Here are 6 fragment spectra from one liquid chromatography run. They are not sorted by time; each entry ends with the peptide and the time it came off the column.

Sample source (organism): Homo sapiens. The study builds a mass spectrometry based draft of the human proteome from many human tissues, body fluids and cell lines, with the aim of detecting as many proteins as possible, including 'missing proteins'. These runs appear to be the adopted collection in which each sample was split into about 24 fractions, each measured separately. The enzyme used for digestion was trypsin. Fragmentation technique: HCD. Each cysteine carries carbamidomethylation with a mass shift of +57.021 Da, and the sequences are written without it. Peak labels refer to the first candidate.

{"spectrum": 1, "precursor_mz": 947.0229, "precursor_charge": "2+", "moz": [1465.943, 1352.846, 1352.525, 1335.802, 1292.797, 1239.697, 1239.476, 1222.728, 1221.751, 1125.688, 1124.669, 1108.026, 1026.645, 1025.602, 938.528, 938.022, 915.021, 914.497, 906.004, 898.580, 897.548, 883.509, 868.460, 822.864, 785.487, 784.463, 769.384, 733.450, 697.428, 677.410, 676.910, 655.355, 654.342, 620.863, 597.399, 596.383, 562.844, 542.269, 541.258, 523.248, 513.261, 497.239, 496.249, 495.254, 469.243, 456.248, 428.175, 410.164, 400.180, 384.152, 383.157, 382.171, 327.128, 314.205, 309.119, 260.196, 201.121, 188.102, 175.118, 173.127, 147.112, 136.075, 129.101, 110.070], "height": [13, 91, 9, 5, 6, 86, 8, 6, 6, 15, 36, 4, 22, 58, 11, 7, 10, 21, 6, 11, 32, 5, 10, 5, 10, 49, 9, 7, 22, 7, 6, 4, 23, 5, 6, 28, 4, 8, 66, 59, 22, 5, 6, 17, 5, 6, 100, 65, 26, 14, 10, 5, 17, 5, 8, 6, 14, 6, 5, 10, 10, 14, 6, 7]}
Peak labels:
147.112: y1 +K
596.383: y5
697.428: y6 +T
784.463: y7 +S
897.548: y8 +I
1025.602: y9 +Q
1124.669: y10 +V
562.844: y10^2
1239.697: y11 +D
327.128: b3 +(pyro)-QTN
428.175: b4 +T
541.258: b5 +I
654.342: b6 +I
129.101: y1-H2O
309.119: b3-H2O
410.164: b4-H2O
523.248: b5-H2O
400.180: a4
513.261: a5
938.022: precursor-H2O^2
173.127: int. IS-CO
201.121: int. IS
938.528: precursor-H2O^2+i
Best match: (pyro)-QTNTIIDVQISTPRPVK (99%)
RT: 55.4 min

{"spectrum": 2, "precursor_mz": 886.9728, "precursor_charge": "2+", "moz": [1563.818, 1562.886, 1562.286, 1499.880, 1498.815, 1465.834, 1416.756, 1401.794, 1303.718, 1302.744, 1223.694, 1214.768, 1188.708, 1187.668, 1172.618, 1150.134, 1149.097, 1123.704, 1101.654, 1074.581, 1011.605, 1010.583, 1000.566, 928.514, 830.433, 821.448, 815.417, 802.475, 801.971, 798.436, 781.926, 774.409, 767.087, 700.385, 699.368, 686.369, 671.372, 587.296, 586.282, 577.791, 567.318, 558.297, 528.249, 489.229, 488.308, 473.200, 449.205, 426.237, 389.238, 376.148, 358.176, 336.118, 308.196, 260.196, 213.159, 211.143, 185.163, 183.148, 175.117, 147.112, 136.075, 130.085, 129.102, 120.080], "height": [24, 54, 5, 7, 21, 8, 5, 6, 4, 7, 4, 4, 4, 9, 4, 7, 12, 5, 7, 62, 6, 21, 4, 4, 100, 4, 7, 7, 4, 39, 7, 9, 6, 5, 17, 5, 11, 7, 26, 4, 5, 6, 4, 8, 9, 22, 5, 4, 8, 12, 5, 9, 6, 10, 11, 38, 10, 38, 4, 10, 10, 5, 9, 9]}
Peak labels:
147.112: y1 +K
260.196: y2 +L
389.238: y3 +E
488.308: y4 +V
1074.581: y10
1187.668: y11 +I
830.433: y15^2
211.143: b2 +LP
308.196: b3 +P
586.282: b5 +YD
699.368: b6 +I
129.102: y1-H2O
130.085: y1-NH3
1010.583: y10-CH4SO
1498.815: y14-CH4SO
798.436: y15-CH4SO^2
183.148: a2
671.372: a6
358.176: int. PPY
376.148: int. PYD
473.200: int. PPYD
489.229: int. PYDI
136.075: immonium Y
Best match: LPPYDIPGM(ox)VSVVELK (99%)
RT: 64.1 min

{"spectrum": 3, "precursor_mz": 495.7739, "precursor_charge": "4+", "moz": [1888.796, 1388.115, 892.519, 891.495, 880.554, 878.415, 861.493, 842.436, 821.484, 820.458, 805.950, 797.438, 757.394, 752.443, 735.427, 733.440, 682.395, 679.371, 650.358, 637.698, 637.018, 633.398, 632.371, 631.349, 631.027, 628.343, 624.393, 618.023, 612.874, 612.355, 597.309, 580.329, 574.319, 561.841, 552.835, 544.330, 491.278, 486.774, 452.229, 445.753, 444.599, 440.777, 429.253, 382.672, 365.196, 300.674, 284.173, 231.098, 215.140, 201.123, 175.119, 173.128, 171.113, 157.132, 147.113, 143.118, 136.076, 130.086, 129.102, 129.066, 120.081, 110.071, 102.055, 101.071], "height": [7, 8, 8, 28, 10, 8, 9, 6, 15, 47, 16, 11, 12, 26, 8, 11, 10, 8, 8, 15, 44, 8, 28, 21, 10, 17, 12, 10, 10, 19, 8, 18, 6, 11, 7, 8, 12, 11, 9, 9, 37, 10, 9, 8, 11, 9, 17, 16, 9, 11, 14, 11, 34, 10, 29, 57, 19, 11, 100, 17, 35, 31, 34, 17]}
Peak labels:
147.113: y1 +K
284.173: y2 +H
624.393: y5 +LNL
752.443: y6 +Q
880.554: y7 +K
440.777: y7^2
561.841: y9^2 +EL
612.355: y10^2 +T
580.329: y14^3
618.023: y15^3 +L
637.018: y16^3 +G
129.066: b2 +AG
628.343: b6
129.102: y1-H2O
130.086: y1-NH3
735.427: y6-NH3
552.835: y9-H2O^2
101.071: a2
491.278: precursor-H2O^4
365.196: int. NLH
102.055: immonium E
110.071: immonium H
Best match: AGLKEEETELKQLNLHK (99%)
RT: 34.3 min

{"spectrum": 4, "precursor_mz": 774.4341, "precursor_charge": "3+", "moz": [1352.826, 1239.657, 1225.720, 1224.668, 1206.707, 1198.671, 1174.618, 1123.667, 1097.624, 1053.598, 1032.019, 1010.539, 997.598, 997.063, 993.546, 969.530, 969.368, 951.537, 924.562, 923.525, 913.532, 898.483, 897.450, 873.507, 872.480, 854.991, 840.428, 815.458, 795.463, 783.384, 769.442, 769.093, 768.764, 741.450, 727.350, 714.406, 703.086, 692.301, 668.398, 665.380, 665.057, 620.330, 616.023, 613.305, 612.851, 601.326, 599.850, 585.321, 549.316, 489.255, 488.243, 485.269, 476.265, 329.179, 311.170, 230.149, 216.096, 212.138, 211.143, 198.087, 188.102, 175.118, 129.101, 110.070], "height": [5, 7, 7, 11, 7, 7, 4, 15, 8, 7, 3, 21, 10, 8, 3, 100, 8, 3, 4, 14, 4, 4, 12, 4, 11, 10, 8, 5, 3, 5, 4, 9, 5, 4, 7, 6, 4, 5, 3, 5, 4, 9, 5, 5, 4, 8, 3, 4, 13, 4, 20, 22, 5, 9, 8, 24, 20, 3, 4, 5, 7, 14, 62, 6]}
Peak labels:
175.118: y1 +R
488.243: y4 +PTD
601.326: y5 +L
714.406: y6 +L
815.458: y7 +T
872.480: y8 +G
969.530: y9 +P
485.269: y9^2
1097.624: y10 +K
549.316: y10^2
1198.671: y11 +T
854.991: y16^2
923.525: y17^2 +H
997.063: y18^2 +F
1053.598: y19^2 +L
216.096: b2 +NT
329.179: b3 +L
613.305: b5 +FH
727.350: b6 +N
840.428: b7 +L
897.450: b8 +G
1010.539: b9 +L
1224.668: b11 +LT
476.265: y9-H2O^2
198.087: b2-H2O
311.170: b3-H2O
188.102: a2
768.764: precursor-NH3^3
211.143: int. LP
212.138: int. TK-H2O
230.149: int. TK
110.070: immonium H
769.093: precursor-NH3^3+i
Best match: NTLFHNLGLLTKPGTLLPTDR (99%)
RT: 65.2 min

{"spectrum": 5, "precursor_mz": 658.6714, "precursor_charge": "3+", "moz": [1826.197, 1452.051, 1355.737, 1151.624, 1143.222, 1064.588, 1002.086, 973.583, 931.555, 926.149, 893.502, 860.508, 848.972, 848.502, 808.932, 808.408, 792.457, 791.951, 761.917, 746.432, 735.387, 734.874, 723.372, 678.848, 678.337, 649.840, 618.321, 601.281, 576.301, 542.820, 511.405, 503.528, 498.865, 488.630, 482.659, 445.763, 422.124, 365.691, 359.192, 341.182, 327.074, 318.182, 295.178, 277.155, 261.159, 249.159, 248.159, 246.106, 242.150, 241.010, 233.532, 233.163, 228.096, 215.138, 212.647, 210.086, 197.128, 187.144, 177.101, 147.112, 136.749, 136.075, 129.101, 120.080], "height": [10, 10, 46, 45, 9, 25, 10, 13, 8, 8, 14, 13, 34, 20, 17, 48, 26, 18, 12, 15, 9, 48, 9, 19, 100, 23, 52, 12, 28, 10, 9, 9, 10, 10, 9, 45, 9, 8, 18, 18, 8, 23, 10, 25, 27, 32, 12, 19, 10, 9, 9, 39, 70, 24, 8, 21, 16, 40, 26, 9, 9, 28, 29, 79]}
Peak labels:
147.112: y1 +K
248.159: y2 +T
618.321: y5 +PSW
746.432: y6 +K
893.502: y7 +F
576.301: y10^2 +SGN
649.840: y11^2 +F
678.337: y12^2 +G
734.874: y13^2 +L
808.408: y14^2 +F
246.106: b3 +GST
359.192: b4 +I
678.848: b13^2
129.101: y1-H2O
228.096: b3-H2O
341.182: b4-H2O
318.182: int. FLG
120.080: immonium F
Best match: GSTIFLGFSGNFKPSWTK (99%)
RT: 66.0 min

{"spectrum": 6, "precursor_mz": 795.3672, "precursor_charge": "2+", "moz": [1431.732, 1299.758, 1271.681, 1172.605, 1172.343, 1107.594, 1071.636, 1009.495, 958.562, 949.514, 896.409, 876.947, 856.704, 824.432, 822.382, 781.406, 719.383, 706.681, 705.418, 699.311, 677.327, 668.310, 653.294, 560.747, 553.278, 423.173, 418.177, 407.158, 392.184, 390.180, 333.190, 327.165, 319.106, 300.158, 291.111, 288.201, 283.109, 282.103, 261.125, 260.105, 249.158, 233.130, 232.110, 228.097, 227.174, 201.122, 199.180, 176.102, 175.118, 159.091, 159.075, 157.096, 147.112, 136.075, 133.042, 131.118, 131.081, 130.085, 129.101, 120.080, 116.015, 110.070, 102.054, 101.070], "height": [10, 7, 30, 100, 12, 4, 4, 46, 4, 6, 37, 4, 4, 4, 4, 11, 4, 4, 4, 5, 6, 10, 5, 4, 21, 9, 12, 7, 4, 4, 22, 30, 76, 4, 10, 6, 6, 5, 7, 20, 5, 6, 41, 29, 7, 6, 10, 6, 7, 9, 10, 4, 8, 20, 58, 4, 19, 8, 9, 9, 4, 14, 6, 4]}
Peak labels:
147.112: y1 +K
333.190: y2 +W
553.278: y4 +GY
668.310: y5 +D
896.409: y7 +DL
1009.495: y8 +L
159.075: b2 +SA
319.106: b3 +C
418.177: b4 +V
129.101: y1-H2O
130.085: y1-NH3
131.081: a2
291.111: a3
390.180: a4
133.042: immonium C(cam)
136.075: immonium Y
159.091: immonium W
Best match: SACVYLDLDGYWK (99%)
RT: 65.6 min